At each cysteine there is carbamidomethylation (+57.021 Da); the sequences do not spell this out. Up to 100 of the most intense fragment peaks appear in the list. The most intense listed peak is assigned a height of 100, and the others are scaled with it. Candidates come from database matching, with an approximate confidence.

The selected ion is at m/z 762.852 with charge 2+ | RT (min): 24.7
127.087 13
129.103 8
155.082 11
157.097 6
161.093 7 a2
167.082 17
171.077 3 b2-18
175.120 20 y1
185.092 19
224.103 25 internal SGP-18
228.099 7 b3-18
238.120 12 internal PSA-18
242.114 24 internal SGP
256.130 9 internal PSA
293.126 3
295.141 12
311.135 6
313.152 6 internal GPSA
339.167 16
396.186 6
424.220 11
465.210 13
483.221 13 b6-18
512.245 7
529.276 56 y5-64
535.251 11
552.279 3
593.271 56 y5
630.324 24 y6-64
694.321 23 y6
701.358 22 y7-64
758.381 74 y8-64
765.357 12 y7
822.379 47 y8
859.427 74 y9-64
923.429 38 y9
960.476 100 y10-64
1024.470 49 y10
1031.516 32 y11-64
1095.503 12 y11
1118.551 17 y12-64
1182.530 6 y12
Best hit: TSGPSATTGATPSSM(+15.99)R
Confidence: near certain
Not ruled out: none in contention
Modifications: oxidation on M15
Calculated monoisotopic mass: 1523.6886 Da
Cleavages seen: 9 of 15
Measured neutral mass: 1523.689 Da

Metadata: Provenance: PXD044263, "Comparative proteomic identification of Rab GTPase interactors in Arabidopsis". Taxon: Arabidopsis thaliana. The sample: strain: Col-0; material: roots; treatment: naphthyl acetic acid; dose: 5 µM; time: 3 days after treatment (17 days growth); medium: 0.3x Murashige and Skoog, 1% sucrose, liquid; extract: anti-GFP co-immunoprecipitation of crosslinked microsomes. Protease used: trypsin. Acquisition was done on Q Exactive.